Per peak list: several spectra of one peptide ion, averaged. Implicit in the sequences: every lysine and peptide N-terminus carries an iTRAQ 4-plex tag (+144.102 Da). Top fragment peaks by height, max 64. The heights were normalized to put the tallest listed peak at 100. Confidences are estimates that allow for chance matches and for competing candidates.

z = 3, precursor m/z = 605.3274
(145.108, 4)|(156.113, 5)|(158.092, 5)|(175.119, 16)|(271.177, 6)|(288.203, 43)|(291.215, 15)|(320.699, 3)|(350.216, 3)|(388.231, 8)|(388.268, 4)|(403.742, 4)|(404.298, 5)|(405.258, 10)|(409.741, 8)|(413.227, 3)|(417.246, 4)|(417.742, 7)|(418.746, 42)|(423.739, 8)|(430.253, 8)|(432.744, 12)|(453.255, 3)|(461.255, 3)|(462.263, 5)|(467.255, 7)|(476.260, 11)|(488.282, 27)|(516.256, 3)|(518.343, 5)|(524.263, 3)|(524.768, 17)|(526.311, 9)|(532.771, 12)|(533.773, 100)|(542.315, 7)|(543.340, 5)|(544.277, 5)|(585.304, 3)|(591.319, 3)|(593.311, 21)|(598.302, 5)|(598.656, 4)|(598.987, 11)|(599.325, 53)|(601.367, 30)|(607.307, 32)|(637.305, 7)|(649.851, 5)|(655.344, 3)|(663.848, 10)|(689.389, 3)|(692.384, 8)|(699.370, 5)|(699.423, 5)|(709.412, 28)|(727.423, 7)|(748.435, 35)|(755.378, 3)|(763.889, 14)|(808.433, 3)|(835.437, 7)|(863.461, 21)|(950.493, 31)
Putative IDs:
- ERLPSHSDFLAELR [99%]
Monoisotopic mass: 1812.9604 Da; Bond coverage: 12 of 13; Order not fixed by the main ion series: E1-R2
Assignments: 175.119 = y1, 288.203 = y2, 417.246 = y3, 488.282 = y4, 601.367 = y5, 748.435 = y6, 863.461 = y7, 950.493 = y8, 544.277 = y9(2+), 430.253 = b2, 543.340 = b3, 320.699 = b4(2+), 727.423 = b5, 432.744 = b6(2+), 476.260 = b7(2+), 533.773 = b8(2+), 607.307 = b9(2+), 663.848 = b10(2+), 699.370 = b11(2+), 763.889 = b12(2+), 158.092 = y1-NH3, 271.177 = y2-NH3, 413.227 = b2-NH3, 526.311 = b3-NH3, 709.412 = b5-H2O, 423.739 = b6-H2O(2+), 467.255 = b7-H2O(2+), 524.768 = b8-H2O(2+), 598.302 = b9-H2O(2+), 755.378 = b12-NH3(2+), 699.423 = a5, 599.325 = precursor-H2O(3+), 145.108 = whole tag

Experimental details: organism=Plasmodium falciparum. Fragmented using HCD.